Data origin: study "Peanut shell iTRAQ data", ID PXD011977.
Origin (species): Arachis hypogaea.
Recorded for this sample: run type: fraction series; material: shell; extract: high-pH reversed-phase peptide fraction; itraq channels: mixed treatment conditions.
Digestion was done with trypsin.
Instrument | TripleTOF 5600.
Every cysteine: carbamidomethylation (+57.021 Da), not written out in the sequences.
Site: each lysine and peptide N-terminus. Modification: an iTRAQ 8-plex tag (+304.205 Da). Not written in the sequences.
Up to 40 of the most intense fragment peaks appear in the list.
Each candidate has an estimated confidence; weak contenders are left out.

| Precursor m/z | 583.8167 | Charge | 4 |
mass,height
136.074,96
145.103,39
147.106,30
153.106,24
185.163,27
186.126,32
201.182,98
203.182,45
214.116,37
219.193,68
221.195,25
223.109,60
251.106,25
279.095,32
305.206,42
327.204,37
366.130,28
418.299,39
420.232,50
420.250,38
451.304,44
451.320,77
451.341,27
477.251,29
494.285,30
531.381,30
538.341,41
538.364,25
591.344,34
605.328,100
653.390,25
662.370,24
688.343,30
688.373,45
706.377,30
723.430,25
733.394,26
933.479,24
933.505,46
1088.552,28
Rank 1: N[+0.9840]GQTLNVLVSYDANSK, 75%
Observed mass: 2331.238 Da
Matched peaks:
mz,ion
136.074,Y immonium
327.204,internal LNV
366.130,internal SYD
420.232,b1
451.320,y1
538.341,y2
605.328,b3
688.343,b4-H2O
706.377,b4
723.430,y4
933.505,b6
1088.552,y7